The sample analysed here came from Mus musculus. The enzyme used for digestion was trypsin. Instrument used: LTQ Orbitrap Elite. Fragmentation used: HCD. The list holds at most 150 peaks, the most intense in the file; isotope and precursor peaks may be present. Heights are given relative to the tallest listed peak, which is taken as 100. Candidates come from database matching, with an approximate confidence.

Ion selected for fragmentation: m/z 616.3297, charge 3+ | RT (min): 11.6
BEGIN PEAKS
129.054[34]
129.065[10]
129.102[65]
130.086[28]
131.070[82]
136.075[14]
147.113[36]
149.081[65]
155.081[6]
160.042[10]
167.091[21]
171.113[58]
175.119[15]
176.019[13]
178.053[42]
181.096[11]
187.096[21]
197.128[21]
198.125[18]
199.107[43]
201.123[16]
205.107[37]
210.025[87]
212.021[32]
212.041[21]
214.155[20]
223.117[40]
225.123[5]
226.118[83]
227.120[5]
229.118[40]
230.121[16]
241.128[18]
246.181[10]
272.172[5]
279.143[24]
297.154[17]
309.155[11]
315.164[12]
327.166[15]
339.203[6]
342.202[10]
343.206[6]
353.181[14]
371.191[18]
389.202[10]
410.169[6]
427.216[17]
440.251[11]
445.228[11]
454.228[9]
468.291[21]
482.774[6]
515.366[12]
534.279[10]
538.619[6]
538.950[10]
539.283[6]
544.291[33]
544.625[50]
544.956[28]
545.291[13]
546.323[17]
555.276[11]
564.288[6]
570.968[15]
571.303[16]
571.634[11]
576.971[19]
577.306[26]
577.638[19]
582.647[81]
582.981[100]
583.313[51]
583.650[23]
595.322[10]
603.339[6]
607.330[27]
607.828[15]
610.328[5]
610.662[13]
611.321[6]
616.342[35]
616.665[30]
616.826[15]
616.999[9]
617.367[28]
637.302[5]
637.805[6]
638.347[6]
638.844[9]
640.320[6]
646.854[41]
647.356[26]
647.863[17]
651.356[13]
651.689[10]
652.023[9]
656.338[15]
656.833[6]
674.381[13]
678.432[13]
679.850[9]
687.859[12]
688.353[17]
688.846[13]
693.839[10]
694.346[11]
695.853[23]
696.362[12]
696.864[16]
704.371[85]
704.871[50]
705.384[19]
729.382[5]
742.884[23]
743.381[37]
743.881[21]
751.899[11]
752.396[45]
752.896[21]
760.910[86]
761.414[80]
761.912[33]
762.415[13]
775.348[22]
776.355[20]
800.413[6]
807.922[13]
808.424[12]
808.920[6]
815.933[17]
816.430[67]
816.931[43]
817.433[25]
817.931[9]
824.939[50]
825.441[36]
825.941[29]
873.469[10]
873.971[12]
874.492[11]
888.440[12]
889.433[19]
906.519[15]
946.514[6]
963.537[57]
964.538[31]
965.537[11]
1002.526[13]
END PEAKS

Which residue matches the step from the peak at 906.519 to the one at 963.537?
Taking the difference yields 57.018, in agreement with glycine (G), residue mass 57.021.

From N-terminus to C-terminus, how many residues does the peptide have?
Residue count: 16.

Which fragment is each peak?
mz,ion
582.98,y15+++ isotope
760.91,y13++
704.37,y12++
582.65,y15+++
761.41,y13++ isotope
816.43,y14-NH3++
129.10,y1-H2O
171.11,a2
963.54,y8
583.31,y15+++ 2nd isotope
824.94,y14++
704.87,y12++ isotope
752.40,y13-NH3++
199.11,b2
816.93,y14-NH3++ isotope
646.85,y11++
825.44,y14++ isotope
147.11,y1
761.91,y13++ 2nd isotope
964.54,y8 isotope
825.94,y14++ 2nd isotope
130.09,y1-NH3
647.36,y11++ isotope
817.43,y14-NH3++ 2nd isotope
695.85,y12-NH3++
583.65,y15+++ 3rd isotope
752.90,y13-NH3++ isotope
647.86,y11++ 2nd isotope
815.93,y14-H2O++
546.32,y9++
906.52,y7
327.17,b3
136.08,Imm-Y
762.42,y13++ 3rd isotope
678.43,y5
873.97,y15++ isotope
515.37,y4
965.54,y8 2nd isotope
555.28,b5
181.10,b2-H2O
309.16,b3-H2O
440.25,b4
246.18,y2
873.47,y15++
454.23,int(PQID)
817.93,y14-NH3++ 3rd isotope
638.35,y11-NH3++
603.34,y10++
339.20,int(PQI)
946.51,y8-NH3
610.33,parent-H2O+++

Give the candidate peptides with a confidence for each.
* TPQIDSNKGNNYRIVK (high)